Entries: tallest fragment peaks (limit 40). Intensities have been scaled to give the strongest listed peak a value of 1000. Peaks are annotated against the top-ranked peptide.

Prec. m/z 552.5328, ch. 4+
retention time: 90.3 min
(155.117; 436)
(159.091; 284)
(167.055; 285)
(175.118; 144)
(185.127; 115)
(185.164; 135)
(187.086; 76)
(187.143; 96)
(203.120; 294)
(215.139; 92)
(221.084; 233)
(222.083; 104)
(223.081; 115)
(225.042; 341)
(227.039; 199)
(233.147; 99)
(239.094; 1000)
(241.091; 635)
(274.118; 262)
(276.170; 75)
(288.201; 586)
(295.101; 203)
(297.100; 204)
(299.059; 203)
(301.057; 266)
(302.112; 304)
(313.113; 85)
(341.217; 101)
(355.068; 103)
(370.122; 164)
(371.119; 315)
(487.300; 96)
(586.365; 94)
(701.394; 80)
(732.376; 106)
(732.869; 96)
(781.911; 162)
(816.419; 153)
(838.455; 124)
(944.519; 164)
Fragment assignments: 175.118 = y1 +R, 288.201 = y2 +L, 701.394 = y6, 816.419 = y7 +D, 944.519 = y8 +K, 732.376 = y12^2+, 781.911 = y13^2+ +V, 838.455 = y14^2+ +L, 203.120 = a2, 159.091 = immonium W
Candidate: VMDWLVDEFKKDQGIDLR
Posterior probability: 90%
Mods: none | Molecular formula: C99H155N25O30S | Precursor mass error: -3.2 ppm | Intensity explained: 24% | Bond coverage: 8 of 17 | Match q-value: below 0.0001

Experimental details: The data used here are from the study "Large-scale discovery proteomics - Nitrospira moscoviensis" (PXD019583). Source organism: Nitrospira moscoviensis. Sample details: run type: fraction series; strain: M-1; genome: NZ_CP011801.1; material: cells; medium: NOB mineral salts medium with nitrite; setting: membrane bioreactor, steady state; extract: soluble protein fraction, high pH reversed-phase fractionated; fraction: high pH fraction 6. Enzyme: trypsin. The spectra were recorded on Q Exactive.